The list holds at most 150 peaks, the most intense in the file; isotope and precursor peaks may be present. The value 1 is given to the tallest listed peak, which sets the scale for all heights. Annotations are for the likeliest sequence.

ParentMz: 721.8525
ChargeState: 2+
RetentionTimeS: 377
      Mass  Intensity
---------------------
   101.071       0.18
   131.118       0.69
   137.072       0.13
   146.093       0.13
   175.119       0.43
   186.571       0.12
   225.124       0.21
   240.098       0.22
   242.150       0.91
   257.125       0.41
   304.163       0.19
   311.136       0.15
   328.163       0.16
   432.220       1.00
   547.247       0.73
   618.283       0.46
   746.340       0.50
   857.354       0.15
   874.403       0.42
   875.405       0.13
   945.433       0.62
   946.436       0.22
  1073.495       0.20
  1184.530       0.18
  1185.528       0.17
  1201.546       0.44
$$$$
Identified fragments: 101.071 [immonium Q] | 175.119 [y1] | 225.124 [b2-NH3] | 242.150 [b2] | 257.125 [int. QQ] | 304.163 [y2] | 328.163 [int. QQA] | 432.220 [y3] | 547.247 [y4] | 618.283 [y5] | 746.340 [y6] | 874.403 [y7] | 875.405 [y7 13C] | 945.433 [y8] | 946.436 [y8 13C] | 1073.495 [y9] | 1184.530 [y10-NH3] | 1185.528 [y10-NH3 13C] | 1201.546 [y10]
Match: LQQQAQQAN[Deamidated]QER
Certainty: 98%
Alternatives: none
Mods: deamidation on N9
Elemental formula: C57H95N21O23
Error: -0.4 ppm
Intensity explained: 83%
Bonds covered: 10 of 11
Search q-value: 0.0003
Protein: Adventurous-gliding motility protein Z (aglZ, Q1D823)
Location: 1121-1132
Organism: Myxococcus xanthus
Residues whose order the peaks leave open: L1-Q2

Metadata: The sample comes from Myxococcus xanthus DK 1622. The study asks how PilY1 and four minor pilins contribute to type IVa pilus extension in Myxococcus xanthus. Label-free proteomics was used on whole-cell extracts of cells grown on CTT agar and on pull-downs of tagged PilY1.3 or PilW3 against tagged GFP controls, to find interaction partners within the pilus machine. The sample: strain: DK1622 derivative. The proteins underwent trypsin digestion. Spectra from Q Exactive.